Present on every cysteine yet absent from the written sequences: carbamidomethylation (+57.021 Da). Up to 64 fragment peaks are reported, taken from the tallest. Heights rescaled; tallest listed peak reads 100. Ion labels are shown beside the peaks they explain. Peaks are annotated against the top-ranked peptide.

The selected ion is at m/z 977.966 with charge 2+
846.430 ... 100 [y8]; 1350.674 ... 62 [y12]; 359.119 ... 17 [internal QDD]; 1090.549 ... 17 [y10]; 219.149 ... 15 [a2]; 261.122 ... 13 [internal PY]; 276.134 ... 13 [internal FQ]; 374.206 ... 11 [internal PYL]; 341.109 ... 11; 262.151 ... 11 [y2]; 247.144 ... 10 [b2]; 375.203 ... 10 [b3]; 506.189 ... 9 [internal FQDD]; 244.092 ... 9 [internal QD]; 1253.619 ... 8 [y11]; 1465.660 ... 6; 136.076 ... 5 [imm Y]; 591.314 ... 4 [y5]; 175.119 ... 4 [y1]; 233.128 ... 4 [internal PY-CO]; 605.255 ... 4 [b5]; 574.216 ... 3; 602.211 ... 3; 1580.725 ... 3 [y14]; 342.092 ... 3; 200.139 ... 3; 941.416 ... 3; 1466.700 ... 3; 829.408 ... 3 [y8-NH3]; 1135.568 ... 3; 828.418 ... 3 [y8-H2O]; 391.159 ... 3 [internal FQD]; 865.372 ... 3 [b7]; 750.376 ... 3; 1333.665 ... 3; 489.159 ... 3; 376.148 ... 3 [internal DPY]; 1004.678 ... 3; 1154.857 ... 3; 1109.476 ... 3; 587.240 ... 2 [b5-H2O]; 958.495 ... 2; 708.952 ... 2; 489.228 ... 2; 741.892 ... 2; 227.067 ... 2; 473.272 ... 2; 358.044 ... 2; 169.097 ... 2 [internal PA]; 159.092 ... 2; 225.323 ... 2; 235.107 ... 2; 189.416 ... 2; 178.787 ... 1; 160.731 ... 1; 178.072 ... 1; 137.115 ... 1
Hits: {"VFQDDPYLMPASSLESR": "confident"}
Modifications: none; Monoisotopic mass: 1953.9142 Da; Bonds covered: 9 of 16; Organism: Homo sapiens; Precursor neutral mass: 1953.917 Da; Stretches of unproven order: V1-F2, L8-M9, P10-S12, S13-E15

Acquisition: The sample analysed here came from Homo sapiens. Conditions of this sample: material: cultured cells; fraction: HILIC fraction 8. Note that fragmentation was by HCD.